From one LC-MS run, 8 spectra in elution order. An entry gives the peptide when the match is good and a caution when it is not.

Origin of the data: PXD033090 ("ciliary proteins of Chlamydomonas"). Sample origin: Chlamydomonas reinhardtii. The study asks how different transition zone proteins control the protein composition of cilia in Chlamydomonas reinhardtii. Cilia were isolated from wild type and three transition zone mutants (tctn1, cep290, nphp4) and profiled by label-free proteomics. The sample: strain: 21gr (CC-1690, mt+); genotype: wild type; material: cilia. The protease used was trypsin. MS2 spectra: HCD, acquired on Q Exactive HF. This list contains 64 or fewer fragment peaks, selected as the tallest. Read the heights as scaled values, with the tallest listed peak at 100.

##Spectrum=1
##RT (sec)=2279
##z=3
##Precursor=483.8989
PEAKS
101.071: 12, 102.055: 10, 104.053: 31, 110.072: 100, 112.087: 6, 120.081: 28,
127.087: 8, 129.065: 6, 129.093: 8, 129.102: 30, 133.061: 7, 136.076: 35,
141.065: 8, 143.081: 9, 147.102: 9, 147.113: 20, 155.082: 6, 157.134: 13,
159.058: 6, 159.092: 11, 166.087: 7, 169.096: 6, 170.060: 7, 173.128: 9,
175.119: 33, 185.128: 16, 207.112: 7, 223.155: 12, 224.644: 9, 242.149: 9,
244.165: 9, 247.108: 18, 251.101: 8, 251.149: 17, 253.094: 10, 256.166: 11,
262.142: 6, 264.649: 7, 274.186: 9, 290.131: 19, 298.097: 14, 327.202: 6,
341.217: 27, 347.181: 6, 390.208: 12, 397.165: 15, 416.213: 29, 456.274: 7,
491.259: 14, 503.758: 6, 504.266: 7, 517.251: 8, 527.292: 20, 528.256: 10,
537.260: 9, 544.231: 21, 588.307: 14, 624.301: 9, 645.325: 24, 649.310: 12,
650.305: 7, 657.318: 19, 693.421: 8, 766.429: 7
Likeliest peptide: HC[+57.0215]VFLM[+15.9949]GPTGTGR at M+1
Probability correct: 0.99
Formula: C61H97N19O18S2
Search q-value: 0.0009
Fragment assignments:
175.119 → y1
390.208 → y4
491.259 → y5
588.307 → y6
645.325 → y7
298.097 → b2
397.165 → b3
544.231 → b4
657.318 → b5
104.053 → immonium M
110.072 → immonium H
112.087 → immonium R-17
120.081 → immonium F

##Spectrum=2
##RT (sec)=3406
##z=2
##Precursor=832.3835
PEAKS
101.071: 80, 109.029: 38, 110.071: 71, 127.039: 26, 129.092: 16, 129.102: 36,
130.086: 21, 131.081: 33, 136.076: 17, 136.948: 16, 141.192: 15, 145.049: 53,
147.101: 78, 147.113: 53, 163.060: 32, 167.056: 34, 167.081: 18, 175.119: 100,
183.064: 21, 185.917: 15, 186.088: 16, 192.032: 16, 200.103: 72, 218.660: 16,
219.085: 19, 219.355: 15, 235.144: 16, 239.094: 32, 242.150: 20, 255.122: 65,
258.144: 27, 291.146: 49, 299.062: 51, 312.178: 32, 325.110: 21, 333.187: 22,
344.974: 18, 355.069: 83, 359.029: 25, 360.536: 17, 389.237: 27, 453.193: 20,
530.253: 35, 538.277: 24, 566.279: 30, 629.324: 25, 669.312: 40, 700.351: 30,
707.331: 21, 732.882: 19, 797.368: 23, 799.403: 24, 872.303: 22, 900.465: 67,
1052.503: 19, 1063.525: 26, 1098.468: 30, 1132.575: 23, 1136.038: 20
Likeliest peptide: GGAGN[+0.9840]GDAYTVAVMSHR
Probability correct: 0.80
Close rivals: GGAGNGDAYTVAVMSHR at M+1 [0.05]
Either deamidation, or the instrument picked a heavier isotope.
Fragment assignments, assuming the first:
175.119 → y1
312.178 → y2
530.253 → y4
629.324 → y5
700.351 → y6
900.465 → y8
1063.525 → y9
186.088 → b3
110.071 → immonium H
136.076 → immonium Y

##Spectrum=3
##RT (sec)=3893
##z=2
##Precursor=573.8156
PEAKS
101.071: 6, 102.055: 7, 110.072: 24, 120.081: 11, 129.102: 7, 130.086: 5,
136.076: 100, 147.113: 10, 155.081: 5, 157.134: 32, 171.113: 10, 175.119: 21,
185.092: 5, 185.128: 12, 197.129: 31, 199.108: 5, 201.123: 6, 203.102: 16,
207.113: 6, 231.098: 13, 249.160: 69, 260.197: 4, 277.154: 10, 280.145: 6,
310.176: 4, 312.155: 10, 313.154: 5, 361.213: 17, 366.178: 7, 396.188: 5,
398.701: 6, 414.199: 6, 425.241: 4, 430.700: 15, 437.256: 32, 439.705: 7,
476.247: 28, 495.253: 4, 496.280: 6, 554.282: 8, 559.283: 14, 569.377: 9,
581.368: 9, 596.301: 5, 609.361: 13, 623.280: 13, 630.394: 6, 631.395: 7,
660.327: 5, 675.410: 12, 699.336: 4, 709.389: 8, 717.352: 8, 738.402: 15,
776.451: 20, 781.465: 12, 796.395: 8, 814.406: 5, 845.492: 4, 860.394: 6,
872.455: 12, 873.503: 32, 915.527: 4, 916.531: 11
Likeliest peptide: TEADVVATALR at M+1
Probability correct: 0.50
Close rivals: none of these [0.50]
Fragment assignments:
175.119 → y1
630.394 → y6
915.527 → y9
231.098 → b2
203.102 → a2
102.055 → immonium E
631.395 → y6 isotope
916.531 → y9 isotope

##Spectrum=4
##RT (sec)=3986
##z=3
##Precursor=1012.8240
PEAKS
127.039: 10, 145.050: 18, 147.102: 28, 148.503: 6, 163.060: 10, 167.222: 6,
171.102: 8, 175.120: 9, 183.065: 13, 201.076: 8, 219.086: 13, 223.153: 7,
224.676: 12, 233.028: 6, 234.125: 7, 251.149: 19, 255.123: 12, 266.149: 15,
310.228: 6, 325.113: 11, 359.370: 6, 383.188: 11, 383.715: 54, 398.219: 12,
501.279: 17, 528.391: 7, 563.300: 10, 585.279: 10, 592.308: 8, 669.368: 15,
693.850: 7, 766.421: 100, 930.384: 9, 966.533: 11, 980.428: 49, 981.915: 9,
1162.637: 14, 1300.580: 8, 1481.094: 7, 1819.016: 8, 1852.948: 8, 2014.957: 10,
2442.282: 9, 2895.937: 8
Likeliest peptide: SSRPNTSGGGAAEQQGSGDEPVSLPPAPGATR at M+1
Probability correct: 0.60
Close rivals: none of these [0.40]
Fragment assignments:
175.120 → y1
501.279 → y5
669.368 → y7
766.421 → y8
383.715 → y8^2
966.533 → y10
1162.637 → y12
1300.580 → b14
266.149 → PPA internal

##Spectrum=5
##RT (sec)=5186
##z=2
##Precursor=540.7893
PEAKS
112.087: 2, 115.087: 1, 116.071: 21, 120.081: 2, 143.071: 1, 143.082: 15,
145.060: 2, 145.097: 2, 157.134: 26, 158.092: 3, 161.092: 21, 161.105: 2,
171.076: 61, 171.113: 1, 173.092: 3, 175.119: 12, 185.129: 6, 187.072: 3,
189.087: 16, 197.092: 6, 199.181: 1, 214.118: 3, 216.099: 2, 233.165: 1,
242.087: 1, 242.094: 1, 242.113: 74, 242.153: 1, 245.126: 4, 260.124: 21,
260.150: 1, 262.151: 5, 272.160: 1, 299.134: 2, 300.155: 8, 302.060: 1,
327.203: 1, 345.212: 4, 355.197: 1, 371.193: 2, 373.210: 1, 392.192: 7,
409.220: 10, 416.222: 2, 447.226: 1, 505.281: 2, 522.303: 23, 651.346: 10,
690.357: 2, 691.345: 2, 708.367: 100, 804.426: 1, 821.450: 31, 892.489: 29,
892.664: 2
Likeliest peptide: STAIGEIFSR
Probability correct: 0.99
Formula: C47H77N13O16
Error: +2.7 ppm
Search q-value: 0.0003
Fragment assignments:
175.119 → y1
262.151 → y2
409.220 → y3
522.303 → y4
651.346 → y5
708.367 → y6
821.450 → y7
892.489 → y8
189.087 → b2
260.124 → b3
373.210 → b4
158.092 → y1-17
245.126 → y2-17
392.192 → y3-17
505.281 → y4-17
690.357 → y6-18
691.345 → y6-17
804.426 → y7-17
171.076 → b2-18
242.113 → b3-18
355.197 → b4-18
161.092 → a2
345.212 → a4
145.097 → TA-28 internal
157.134 → AI-28 internal
171.113 → IG internal
173.092 → TA internal
185.129 → AI internal
187.072 → GE internal
300.155 → IGE internal
371.193 → AIGE internal
447.226 → GEIF internal
112.087 → immonium R-17
120.081 → immonium F

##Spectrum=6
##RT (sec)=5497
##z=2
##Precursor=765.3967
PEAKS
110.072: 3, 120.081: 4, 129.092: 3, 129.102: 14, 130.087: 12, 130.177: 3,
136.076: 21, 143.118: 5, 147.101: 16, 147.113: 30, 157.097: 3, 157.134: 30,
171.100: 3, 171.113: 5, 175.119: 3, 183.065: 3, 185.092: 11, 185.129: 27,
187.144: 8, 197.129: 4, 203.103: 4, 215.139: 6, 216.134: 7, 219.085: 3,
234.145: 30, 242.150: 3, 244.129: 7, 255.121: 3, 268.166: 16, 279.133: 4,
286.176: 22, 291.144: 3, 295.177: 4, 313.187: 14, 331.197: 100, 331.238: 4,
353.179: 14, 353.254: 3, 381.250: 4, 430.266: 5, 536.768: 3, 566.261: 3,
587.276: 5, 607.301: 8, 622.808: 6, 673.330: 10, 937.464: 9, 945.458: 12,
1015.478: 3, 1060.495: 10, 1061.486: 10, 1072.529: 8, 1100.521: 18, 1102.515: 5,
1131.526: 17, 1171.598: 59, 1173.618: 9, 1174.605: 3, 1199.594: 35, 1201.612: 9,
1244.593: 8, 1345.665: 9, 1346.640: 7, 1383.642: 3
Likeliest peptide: ALTLADGTTAYVPSK plus a sodium ion in place of a proton (+21.982 Da), site not determined
Probability correct: 0.90
Fragment assignments:
147.113 → y1
234.145 → y2
331.197 → y3
430.266 → y4
1060.495 → y10
1131.526 → y11
566.261 → y11^2
1244.593 → y12
622.808 → y12^2
1345.665 → y13
673.330 → y13^2
185.129 → b2
286.176 → b3
607.301 → b6
937.464 → b10
1100.521 → b11
1199.594 → b12
129.102 → y1-18
130.087 → y1-17
216.134 → y2-18
313.187 → y3-18
268.166 → b3-18
381.250 → b4-18
157.134 → a2
1072.529 → a11
1171.598 → a12
157.097 → PS-28 internal
185.092 → PS internal
187.144 → LT-28 internal
197.129 → VP internal
203.103 → TT internal
215.139 → LT internal
136.076 → immonium Y

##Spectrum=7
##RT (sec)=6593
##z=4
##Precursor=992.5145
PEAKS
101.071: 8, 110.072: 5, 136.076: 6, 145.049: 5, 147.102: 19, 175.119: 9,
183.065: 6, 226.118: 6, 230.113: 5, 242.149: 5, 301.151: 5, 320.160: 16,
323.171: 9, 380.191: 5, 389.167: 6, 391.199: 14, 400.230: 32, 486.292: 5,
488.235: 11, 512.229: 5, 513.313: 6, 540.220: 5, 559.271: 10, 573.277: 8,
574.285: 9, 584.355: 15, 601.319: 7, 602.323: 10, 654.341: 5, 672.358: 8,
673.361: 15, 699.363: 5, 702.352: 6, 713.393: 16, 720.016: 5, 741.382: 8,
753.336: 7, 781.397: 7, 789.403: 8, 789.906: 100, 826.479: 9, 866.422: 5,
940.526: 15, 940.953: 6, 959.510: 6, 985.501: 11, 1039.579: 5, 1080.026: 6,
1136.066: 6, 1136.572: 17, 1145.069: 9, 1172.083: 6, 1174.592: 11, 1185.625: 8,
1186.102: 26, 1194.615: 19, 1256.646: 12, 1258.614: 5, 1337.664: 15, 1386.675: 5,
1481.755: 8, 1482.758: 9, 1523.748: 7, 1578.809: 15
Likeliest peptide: QQDAAAHLAAANIQPVSHGSHALVPPQGC[+57.0215]VNLEALPAGR at M+1
Probability correct: 0.90
Formula: C170H273N55O53S
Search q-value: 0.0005
Fragment assignments:
175.119 → y1
400.230 → y4
513.313 → y5
584.355 → y6
713.393 → y7
826.479 → y8
940.526 → y9
1039.579 → y10
1256.646 → y12
1481.755 → y14
741.382 → y14^2
1578.809 → y15
789.906 → y15^2
702.352 → b14^2
1145.069 → b23^2
1194.615 → b24^2
781.397 → y15-17^2
1337.664 → y26-17^2
573.277 → b12-17^2
1258.614 → b13-17
1386.675 → b14-17
1482.758 → b15-18
1080.026 → b22-17^2
1136.066 → b23-18^2
1136.572 → b23-17^2
1185.625 → b24-18^2
1186.102 → b24-17^2
101.071 → a1
226.118 → QP internal
242.149 → IQ internal
323.171 → PPQ internal
380.191 → PPQG internal
540.220 → PPQGC[+57.0215] internal
110.072 → immonium H

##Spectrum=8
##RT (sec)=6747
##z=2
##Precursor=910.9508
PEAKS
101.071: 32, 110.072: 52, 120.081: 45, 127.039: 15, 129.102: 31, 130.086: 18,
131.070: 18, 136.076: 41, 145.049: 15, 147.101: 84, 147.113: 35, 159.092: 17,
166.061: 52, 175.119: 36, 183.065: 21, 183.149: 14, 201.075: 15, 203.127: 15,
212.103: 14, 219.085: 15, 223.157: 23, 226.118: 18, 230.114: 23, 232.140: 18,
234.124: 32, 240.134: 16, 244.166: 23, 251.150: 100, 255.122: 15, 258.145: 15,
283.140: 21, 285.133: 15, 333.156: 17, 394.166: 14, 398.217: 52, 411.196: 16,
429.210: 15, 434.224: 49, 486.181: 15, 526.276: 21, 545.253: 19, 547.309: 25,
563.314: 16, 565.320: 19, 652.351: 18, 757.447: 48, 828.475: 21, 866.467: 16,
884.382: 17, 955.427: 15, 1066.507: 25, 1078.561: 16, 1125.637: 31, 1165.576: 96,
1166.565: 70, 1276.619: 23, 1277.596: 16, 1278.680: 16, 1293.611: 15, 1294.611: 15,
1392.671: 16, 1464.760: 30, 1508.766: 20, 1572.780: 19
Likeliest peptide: AGATQVQPLAGADDFFGR
Probability correct: 0.90
Formula: C80H121N23O26
Error: +1.0 ppm
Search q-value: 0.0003
Fragment assignments:
175.119 → y1
232.140 → y2
526.276 → y4
884.382 → y8
955.427 → y9
1165.576 → y11
1293.611 → y12
1392.671 → y13
429.210 → b5
866.467 → b9
1276.619 → y12-17
283.140 → b4-18
411.196 → b5-18
1277.596 → b14-18
101.071 → a2
212.103 → GAT-18 internal
230.114 → GAT internal
120.081 → immonium F
1294.611 → y12 isotope